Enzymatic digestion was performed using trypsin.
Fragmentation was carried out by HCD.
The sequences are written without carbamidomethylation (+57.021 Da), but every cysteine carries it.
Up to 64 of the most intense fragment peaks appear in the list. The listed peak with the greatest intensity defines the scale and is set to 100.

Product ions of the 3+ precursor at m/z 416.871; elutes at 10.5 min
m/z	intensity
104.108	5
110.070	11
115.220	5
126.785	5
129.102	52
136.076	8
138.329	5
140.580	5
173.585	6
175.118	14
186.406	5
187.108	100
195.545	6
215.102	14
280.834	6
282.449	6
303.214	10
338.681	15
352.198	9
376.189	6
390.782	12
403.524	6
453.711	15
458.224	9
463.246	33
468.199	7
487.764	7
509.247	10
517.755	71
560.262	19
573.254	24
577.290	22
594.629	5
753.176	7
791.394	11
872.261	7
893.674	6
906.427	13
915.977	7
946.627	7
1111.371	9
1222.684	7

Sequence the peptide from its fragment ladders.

With m/z 416.871 and charge 3+, the precursor has a neutral mass of 1247.591 Da.

y ladder from the C-terminus, baseline water + proton = 19.018:
y1 175.118: +156.100 = R
y2 303.214: +128.096 = K
y3 463.246: +160.032 = C(+57.02)
y4 577.290: +114.044 = N
y6 791.394: +214.104 = a gap (could be D + V, in either order)
y7 906.427: +115.033 = tentatively D
Remainder from the last y ion to MH+: 342.17 = a gap (could be R + W, in either order)

Beginning at a proton (1.007), read the b ions from the N-terminus:
b2 215.102: +214.095 = a gap (could be D + V, in either order)
b4 458.224: +243.122 = a gap (could be D + K, or R + S, in either order)
b5 573.254: +115.030 = D

Across the two ladders, b 215.102 to the complement of y 906.427: 128.08 = K
Across the two ladders, b 573.254 to the complement of y 577.290: 99.06 = V

So far the sequence reads [214.095]K[115.033]DVNCKR, with masses in place of the unread parts.

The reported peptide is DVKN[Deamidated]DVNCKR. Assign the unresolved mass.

DV accounts for the 214.095 gap (calc. 214.095).
N[Deamidated] accounts for the 115.033 gap (calc. 115.027).
Whole peptide: calculated 1247.593 Da, measured 1247.591.

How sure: 99%
Fragment assignments: y(1) 175.118, y(2) 303.214, y(3) 463.246, y(4) 577.290, y(5)++ 338.681, y(6) 791.394, y(7) 906.427, y(7)++ 453.711, y(8)++ 517.755, b(2) 215.102, b(4) 458.224, b(5) 573.254, y(4)-NH3 560.262, y(8)-NH3++ 509.247, a(2) 187.108